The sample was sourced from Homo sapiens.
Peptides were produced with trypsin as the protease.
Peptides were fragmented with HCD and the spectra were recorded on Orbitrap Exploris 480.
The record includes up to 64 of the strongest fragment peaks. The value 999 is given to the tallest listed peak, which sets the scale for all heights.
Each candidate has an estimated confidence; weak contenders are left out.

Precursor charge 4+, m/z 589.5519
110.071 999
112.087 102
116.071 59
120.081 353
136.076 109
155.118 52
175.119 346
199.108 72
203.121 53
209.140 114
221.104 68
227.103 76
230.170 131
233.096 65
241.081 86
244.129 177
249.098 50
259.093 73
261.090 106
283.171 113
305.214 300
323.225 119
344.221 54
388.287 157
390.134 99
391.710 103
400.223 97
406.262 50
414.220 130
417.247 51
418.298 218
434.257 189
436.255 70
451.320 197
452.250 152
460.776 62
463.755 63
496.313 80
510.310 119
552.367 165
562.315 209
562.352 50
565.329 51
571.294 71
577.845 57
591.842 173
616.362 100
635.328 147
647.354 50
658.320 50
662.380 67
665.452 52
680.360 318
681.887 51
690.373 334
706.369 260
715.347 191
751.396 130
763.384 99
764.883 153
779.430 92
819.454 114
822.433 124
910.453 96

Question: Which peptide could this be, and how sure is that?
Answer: [TMTpro]-EQQHVMEELFQSSFRR, very high

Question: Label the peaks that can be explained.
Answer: 110.071 imm(H), 120.081 imm(F), 175.119 y(1)+, 690.373 b(3)+, 305.214 tag ion, 562.315 b(2)+, 715.347 y(11)++, 434.257 b(1)+, 764.883 y(12)++, 635.328 y(5)-NH3+, 414.220 b(4)++, 261.090 int. ME, 112.087 imm(R-NH3), 390.134 int. MEE, 763.384 y(6)-NH3+, 910.453 y(7)-NH3+, 241.081 int. EE-H2O, 259.093 int. EE, 662.380 a(3)+, 233.096 int. ME-CO, 463.755 b(5)++, 658.320 b(8)++, 406.262 a(1)+

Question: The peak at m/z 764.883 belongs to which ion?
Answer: The peak at m/z 764.883 is the ion y(12)++, which here means the last 12 residues (VMEELFQSSFRR), charge 2+.

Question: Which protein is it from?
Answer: DNA-dependent protein kinase catalytic subunit (PRKDC, P78527), residues 1769 to 1784.